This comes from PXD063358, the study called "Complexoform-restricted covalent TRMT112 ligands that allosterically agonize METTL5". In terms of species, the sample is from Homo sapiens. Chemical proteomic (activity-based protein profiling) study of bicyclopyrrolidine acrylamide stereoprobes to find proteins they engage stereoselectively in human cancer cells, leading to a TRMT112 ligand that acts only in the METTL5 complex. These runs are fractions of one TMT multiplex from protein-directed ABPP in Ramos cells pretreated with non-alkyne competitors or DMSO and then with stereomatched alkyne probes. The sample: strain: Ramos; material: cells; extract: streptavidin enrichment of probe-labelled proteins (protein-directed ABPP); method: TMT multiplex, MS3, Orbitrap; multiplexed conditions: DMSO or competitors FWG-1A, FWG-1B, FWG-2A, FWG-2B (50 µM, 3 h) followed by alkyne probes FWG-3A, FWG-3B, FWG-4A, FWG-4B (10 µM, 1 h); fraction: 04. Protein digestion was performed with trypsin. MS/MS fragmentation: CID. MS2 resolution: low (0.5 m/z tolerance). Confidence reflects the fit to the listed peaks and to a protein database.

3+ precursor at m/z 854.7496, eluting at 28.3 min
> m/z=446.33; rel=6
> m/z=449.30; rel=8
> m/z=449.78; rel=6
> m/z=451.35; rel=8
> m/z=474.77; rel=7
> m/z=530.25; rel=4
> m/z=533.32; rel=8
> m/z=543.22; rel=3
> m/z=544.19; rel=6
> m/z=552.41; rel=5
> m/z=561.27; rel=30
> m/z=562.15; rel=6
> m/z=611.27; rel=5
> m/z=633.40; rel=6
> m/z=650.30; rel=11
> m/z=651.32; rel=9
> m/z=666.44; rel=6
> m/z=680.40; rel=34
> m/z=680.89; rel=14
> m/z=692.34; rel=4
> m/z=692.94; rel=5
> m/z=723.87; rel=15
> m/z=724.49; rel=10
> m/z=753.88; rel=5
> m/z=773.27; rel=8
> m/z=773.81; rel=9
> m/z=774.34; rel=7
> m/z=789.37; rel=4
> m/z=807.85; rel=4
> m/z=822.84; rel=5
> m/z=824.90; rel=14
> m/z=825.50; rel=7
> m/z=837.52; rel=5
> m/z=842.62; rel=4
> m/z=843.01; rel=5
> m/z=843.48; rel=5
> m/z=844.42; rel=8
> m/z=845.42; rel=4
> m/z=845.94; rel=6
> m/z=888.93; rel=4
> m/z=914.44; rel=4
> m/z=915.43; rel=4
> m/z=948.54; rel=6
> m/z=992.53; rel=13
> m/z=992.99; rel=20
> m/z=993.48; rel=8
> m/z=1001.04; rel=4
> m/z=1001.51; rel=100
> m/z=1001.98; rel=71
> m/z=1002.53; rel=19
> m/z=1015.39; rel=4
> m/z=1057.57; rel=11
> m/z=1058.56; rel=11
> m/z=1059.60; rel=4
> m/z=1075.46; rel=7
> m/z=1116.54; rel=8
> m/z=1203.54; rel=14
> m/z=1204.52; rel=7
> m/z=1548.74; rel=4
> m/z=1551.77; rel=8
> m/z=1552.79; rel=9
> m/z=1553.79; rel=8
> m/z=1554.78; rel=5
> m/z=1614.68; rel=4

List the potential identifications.
NEM[Oxidation]GIPQQTTSPENAGPQNTK[TMTpro] 0.99

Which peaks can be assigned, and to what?
451.35 y1; 552.41 y2; 666.44 y3; 446.33 y5^2; 948.54 y6; 474.77 y6^2; 680.40 y10^2; 723.87 y11^2; 824.90 y13^2; 888.93 y14^2; 1001.51 y16^2; 561.27 b5; 914.44 b8; 1015.39 b9; 1116.54 b10; 1203.54 b11; 1614.68 b15; 807.85 b15^2; 992.53 y16-18^2; 543.22 b5-18; 544.19 b5-17; 562.15 b5 13C; 1204.52 b11 13C

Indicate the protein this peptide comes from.
Disks large-associated protein 5 (DLGAP5, Q15398), residues 652 to 672.

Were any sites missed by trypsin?
No missed cleavages.